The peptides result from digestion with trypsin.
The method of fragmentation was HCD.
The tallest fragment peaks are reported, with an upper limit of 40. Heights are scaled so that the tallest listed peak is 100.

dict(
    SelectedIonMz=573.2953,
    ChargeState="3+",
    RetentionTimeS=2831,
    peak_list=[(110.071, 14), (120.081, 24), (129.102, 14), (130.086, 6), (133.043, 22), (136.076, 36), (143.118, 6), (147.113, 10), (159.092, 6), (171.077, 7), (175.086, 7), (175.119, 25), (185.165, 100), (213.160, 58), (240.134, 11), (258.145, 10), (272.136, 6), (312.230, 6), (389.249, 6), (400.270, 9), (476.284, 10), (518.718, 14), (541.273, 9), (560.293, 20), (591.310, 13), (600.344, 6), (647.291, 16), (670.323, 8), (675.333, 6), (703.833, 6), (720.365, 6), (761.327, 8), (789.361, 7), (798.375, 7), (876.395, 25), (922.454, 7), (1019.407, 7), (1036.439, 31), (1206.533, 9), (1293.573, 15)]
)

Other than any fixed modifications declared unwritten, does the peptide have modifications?
Yes; carbamidomethylation on C8 and carbamidomethylation on C12.

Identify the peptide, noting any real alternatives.
VIVLSGLC(cam)SNDC(cam)PRK (0.99)

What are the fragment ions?
185.165 → a2
213.160 → b2
1036.439 → y8
876.395 → y7
133.043 → imm C(cam)
560.293 → y4
647.291 → y11^2
1293.573 → y11
518.718 → y8^2
129.102 → y1-H2O
240.134 → int LSG-H2O
147.113 → y1
258.145 → int LSG
1206.533 → y10
400.270 → y3
789.361 → y6
1019.407 → y8-NH3
703.833 → y12^2
272.136 → y4-NH3^2
312.230 → b3
675.333 → y5
130.086 → y1-NH3

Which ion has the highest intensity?
The signal at m/z 185.165 is annotated a2: the first 2 residues (VI), charge 1+, minus CO.

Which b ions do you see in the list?
b2 and b3.